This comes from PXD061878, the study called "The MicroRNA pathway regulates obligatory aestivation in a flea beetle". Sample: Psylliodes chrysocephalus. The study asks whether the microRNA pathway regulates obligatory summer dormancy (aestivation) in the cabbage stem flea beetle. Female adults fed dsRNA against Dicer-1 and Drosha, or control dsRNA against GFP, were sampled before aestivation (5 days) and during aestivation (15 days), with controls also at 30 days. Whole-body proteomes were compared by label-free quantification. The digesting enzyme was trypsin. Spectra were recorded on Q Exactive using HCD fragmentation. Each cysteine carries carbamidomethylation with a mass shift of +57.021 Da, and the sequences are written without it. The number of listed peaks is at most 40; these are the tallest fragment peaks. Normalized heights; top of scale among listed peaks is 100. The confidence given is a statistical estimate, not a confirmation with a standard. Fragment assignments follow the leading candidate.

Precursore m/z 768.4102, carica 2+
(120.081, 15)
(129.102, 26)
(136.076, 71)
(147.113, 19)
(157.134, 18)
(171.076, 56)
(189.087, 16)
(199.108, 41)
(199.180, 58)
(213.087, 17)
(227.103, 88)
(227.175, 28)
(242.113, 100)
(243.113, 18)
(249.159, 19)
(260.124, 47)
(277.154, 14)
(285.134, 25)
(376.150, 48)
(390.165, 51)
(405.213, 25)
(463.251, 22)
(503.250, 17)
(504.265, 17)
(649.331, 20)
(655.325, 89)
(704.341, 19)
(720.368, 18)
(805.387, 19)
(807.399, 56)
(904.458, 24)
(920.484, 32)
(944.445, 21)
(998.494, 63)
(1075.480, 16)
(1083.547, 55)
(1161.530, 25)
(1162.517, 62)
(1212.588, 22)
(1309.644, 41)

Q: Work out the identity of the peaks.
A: y1-H2O at 129.102, imm(Y) at 136.076, y1 at 147.113, a2 at 199.180, b2 at 227.175, internal PEY at 390.165, y4 at 463.251, internal LPEY at 503.250, y5 at 649.331, y11++ at 655.325, y6 at 720.368, y7 at 807.399, y8 at 920.484, y9 at 1083.547, y10 at 1212.588, y11 at 1309.644

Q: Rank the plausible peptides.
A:
- ILPEYLSAWTTNK	99%